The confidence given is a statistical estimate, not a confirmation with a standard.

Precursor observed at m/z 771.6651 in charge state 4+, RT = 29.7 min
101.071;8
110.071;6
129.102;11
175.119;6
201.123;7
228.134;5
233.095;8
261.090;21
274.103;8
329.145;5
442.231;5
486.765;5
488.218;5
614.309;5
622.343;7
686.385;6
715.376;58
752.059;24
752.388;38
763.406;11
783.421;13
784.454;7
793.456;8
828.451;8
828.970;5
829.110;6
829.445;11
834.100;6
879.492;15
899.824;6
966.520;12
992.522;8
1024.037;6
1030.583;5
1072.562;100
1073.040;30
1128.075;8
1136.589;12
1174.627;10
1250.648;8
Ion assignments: 175.119 [y1 +R] | 784.454 [y7] | 879.492 [y17 2+] | 1174.627 [y23 2+] | 783.421 [y23 3+] | 829.110 [y24 3+ +H] | 899.824 [y26 3+ +VI] | 274.103 [b3 +GDT] | 614.309 [b12 2+] | 101.071 [immonium Q] | 110.071 [immonium H] | 829.445 [y24 3+ M+1]
Best candidate: GDTLVIHPGEHAVSLALMGEGSKQAPVTIR (prob. 0.90)
Formula: C134H223N39O42S; Theoretical neutral mass: 3082.6234 Da; Mass error: +2.6 ppm; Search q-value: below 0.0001; Protein: Alpha-1,3-galactosidase A (glaA, B2UL12); Species: Akkermansia muciniphila; Order not fixed by the main ion series: G1-T3, V5-I6, P8-A12, S14-K23, Q24-I29

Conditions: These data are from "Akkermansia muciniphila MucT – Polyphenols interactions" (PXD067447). The sample originates from Akkermansia muciniphila ATCC BAA-835. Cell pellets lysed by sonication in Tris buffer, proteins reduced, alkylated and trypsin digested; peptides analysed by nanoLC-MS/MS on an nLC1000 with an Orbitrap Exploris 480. Experimental condition: strain: MucT (ATCC BAA-835); material: cells; medium: basal medium; treatment: vehicle control; time: 21 h. The peptides result from digestion with trypsin. For these measurements the instrument was Orbitrap Exploris 480 and fragmentation was done by HCD.